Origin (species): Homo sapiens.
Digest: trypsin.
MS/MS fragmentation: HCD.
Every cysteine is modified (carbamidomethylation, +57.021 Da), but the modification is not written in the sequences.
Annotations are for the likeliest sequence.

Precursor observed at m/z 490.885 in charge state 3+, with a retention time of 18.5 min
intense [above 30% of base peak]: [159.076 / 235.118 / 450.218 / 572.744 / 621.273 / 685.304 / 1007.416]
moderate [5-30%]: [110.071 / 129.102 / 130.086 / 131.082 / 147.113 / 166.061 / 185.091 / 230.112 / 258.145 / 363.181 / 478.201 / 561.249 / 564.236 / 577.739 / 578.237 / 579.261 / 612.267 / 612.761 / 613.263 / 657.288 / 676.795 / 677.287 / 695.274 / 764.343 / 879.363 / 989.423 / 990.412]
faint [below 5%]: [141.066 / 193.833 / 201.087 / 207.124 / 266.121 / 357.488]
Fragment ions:
147.113,y1
363.181,y3
450.218,y4
579.261,y5
764.343,y7
879.363,y8
1007.416,y9
572.744,y10++
621.273,y11++
685.304,y13++
159.076,b2
230.112,b3
129.102,y1-H2O
130.086,y1-NH3
258.145,y2-H2O
561.249,y5-H2O
989.423,y9-H2O
990.412,y9-NH3
564.236,y10-NH3++
612.267,y11-H2O++
612.761,y11-NH3++
676.795,y13-NH3++
141.066,b2-H2O
131.082,a2
201.087,internal AE
207.124,internal PH-CO
235.118,internal PH
478.201,internal PHQD
110.071,imm(H)
613.263,y11-NH3++ M+1
Putative IDs:
- TGAPHQDNAESSEK (very strong, 99%)
Formula: C58H91N19O26
Calculated mass: 1469.6383 Da
Explained intensity: 90%
Backbone bonds with an ion: 11 of 13
Order not shown by the fragments: N8-A9, S12-E13